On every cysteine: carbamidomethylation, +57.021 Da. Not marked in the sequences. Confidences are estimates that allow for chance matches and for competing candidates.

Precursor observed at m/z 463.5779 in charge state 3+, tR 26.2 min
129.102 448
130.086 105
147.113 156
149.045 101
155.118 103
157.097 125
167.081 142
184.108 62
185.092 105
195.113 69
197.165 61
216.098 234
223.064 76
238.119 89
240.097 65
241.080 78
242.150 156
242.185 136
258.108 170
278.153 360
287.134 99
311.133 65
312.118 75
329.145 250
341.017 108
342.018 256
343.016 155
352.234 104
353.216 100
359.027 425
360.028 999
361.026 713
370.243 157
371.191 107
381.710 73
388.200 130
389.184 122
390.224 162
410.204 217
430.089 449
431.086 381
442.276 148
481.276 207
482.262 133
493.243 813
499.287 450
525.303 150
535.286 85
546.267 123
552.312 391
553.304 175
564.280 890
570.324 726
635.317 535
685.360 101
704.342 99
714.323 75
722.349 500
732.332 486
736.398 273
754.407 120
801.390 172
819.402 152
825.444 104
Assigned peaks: 129.102 y1-H2O, 130.086 y1-NH3, 147.113 y1, 157.097 int. PS-CO, 167.081 int. PS-H2O, 185.092 int. PS, 216.098 int. SQ, 238.119 y4-H2O 2+, 240.097 int. QE-H2O, 242.150 int. LQ, 242.185 b2, 258.108 int. QE, 278.153 y2, 287.134 int. ASQ, 311.133 int. QEA-H2O, 329.145 int. QEA, 352.234 b3-H2O, 353.216 b3-NH3, 370.243 b3, 371.191 int. LQE, 388.200 y3-H2O, 389.184 y3-NH3, 410.204 y8 2+, 481.276 b4-H2O, 482.262 b4-NH3, 493.243 y4, 499.287 b4, 546.267 y5-H2O, 552.312 b5-H2O, 564.280 y5, 570.324 b5, 635.317 y6, 704.342 y7-H2O, 722.349 y7, 736.398 b7-H2O, 754.407 b7, 801.390 y8-H2O, 819.402 y8, 825.444 b8
Ranked matches:
1. KLQEAPSAASQMK (prob. 0.99)
Modifications: none | Elemental formula: C58H101N17O20S | Calculated mass: 1387.7129 Da | Precursor error: -0.8 ppm | Intensity explained: 63% | Bonds covered: 10 of 12 | From protein: Protein PRRC2B (PRRC2B, Q5JSZ5) | Protein positions: 2200-2212 | Protein's organism: Homo sapiens

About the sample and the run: The sample is from Homo sapiens. Fragmentation mode: HCD.